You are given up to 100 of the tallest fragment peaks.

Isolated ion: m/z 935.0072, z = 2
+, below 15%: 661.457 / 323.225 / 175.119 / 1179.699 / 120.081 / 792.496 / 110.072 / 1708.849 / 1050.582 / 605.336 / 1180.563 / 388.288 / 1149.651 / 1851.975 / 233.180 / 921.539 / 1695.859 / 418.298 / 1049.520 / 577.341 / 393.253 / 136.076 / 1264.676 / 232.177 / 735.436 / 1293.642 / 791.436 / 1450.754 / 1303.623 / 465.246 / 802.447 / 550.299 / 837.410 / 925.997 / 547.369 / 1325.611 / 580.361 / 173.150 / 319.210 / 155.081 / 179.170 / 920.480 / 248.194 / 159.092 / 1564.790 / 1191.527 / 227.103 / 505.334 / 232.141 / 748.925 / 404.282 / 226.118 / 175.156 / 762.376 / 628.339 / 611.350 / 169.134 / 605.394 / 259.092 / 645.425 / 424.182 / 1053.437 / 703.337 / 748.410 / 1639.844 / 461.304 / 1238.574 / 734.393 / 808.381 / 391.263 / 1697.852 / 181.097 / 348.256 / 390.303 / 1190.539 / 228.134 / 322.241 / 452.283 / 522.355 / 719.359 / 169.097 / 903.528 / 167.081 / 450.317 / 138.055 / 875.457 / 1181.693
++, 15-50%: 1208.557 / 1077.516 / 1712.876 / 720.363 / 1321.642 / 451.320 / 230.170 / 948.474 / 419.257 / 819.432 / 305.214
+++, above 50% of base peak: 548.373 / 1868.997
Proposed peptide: [+304.2071]-NWDVEEMLPK[+304.2071] (very high, 99%)
Formula: C72[13C]14H135N15[15N]4O24S
Calculated monoisotopic mass: 1867.9999 Da
Explained intensity: 68%
Backbone bonds with an ion: 9 of 9
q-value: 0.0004
Protein match: Alpha-sarcoglycan isoform X1 (SGCA, A0A9F2NVR6)
Residues: 149-158
Precursor neutral mass: 1868.000 Da
Matched peaks: 451.320 [y1] | 548.373 [y2] | 661.457 [y3] | 792.496 [y4] | 921.539 [y5] | 1050.582 [y6] | 1149.651 [y7] | 1264.676 [y8] | 1450.754 [y9] | 419.257 [b1] | 605.336 [b2] | 720.363 [b3] | 819.432 [b4] | 948.474 [b5] | 1077.516 [b6] | 1208.557 [b7] | 1321.642 [b8] | 903.528 [y5-H2O] | 703.337 [b3-NH3] | 1190.539 [b7-H2O] | 1191.527 [b7-NH3] | 1303.623 [b8-H2O] | 391.263 [a1] | 577.341 [a2] | 791.436 [a4] | 920.480 [a5] | 1049.520 [a6] | 1180.563 [a7] | 1293.642 [a8] | 925.997 [prec-H2O^2] | 1868.997 [prec] | 259.092 [internal-EE] | 159.092 [imm(W)] | 305.214 [cleaved tag]

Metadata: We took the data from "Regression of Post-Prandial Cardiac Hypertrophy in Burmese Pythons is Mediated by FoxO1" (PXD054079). Species sampled: Python bivittatus. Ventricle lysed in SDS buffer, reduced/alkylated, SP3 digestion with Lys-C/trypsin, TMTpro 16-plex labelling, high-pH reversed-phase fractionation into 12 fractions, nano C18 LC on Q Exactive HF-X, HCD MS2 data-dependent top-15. Experimental condition: material: heart ventricle tissue; mixed: pooled feeding timepoints (TMT multiplex). Protein cleavage by trypsin. Which instrument? Q Exactive HF-X. Where isotope peaks gave a fragment's charge, it was converted to its singly charged m/z.